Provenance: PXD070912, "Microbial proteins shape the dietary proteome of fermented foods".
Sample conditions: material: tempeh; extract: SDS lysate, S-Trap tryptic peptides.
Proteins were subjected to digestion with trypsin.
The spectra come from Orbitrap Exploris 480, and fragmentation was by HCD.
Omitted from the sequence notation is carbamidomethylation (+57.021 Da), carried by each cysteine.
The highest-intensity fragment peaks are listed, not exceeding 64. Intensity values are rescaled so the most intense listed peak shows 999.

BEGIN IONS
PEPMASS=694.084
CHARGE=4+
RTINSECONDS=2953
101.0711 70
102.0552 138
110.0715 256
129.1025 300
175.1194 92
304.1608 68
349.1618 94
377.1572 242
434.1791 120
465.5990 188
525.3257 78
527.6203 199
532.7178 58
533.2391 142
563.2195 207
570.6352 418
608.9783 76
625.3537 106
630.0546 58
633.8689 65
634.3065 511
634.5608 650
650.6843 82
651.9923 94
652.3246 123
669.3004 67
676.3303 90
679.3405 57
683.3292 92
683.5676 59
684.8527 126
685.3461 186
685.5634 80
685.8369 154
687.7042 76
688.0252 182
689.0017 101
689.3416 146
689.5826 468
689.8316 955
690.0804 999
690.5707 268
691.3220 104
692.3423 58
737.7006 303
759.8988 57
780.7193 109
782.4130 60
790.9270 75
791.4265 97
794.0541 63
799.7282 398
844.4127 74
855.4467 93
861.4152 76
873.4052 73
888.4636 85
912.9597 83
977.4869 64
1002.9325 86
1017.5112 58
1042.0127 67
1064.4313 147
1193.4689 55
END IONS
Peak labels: 101.0711 [imm(Q)], 102.0552 [imm(E)], 110.0715 [imm(H)], 175.1194 [y1], 349.1618 [a3], 377.1572 [b3], 434.1791 [b4], 465.5990 [y11+++], 525.3257 [y4], 527.6203 [y13+++], 532.7178 [b9++], 563.2195 [b5], 570.6352 [y14+++], 608.9783 [y15+++], 625.3537 [y10-NH3++], 633.8689 [y10++], 634.3065 [y21++++], 634.5608 [y21++++ iso1], 651.9923 [y16+++], 652.3246 [y16+++ iso1], 689.5826 [prec-H2O++++], 689.8316 [prec-NH3++++], 690.0804 [prec-NH3++++ iso1], 691.3220 [b6], 737.7006 [y18+++], 780.7193 [y19+++], 782.4130 [y13-NH3++], 790.9270 [y13++], 791.4265 [y13++ iso1], 799.7282 [y20+++], 855.4467 [y14++], 912.9597 [y15++], 977.4869 [y16++], 1002.9325 [b17++], 1042.0127 [y17++], 1064.4313 [b9], 1193.4689 [b10]
Candidate: [Gln->pyro-Glu]-QQHGEKEEDEGEQPRPFPFPRPR
Confidence: 99%
Mods: cyclisation to pyroglutamate on the N-terminus | Formula: C121H177N37O39 | Monoisotopic mass: 2772.3004 Da | Cleavages seen: 14 of 22